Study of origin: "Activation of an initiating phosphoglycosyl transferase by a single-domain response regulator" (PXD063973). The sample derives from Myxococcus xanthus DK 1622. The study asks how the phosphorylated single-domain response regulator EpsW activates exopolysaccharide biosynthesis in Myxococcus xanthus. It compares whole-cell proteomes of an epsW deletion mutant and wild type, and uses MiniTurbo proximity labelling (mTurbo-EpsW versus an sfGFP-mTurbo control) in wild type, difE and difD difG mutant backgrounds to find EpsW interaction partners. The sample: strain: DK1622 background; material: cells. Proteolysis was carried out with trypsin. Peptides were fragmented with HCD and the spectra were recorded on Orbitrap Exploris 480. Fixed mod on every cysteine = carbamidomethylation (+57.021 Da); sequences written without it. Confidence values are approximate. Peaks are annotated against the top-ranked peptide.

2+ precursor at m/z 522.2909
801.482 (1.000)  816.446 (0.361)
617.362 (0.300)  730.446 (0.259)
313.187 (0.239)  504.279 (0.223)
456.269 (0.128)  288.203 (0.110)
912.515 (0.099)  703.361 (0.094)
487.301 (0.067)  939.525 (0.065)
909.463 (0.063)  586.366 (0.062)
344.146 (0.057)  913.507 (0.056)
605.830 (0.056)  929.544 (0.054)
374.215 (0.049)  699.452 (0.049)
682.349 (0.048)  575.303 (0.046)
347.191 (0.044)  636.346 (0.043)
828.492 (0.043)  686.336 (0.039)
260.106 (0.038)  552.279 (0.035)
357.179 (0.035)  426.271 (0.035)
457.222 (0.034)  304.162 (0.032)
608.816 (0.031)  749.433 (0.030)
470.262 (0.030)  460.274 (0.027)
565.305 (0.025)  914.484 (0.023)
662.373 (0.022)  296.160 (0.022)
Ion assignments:
y3 347.191
y4 460.274
y5 575.303
y6 703.361
y7 816.446
y6-NH3 686.336
LQD internal 357.179
ILQD internal 470.262
Match: NILQDIAEK (confidence 99%)
Modified residues: none
Calculated monoisotopic mass: 1042.5659 Da
Mass error: +1.3 ppm
Intensity explained: 17%
Source protein: FHA domain/tetratricopeptide repeat protein (MXAN_3108, Q1D7R2)
Residues: 650-658
Probably mixed in: LQALISEIR (2+, m/z 521.82): y2 288.203, b3 313.187, b4 426.271, y4 504.279, y5 617.362, y6 730.446, y7 801.482, y8 929.544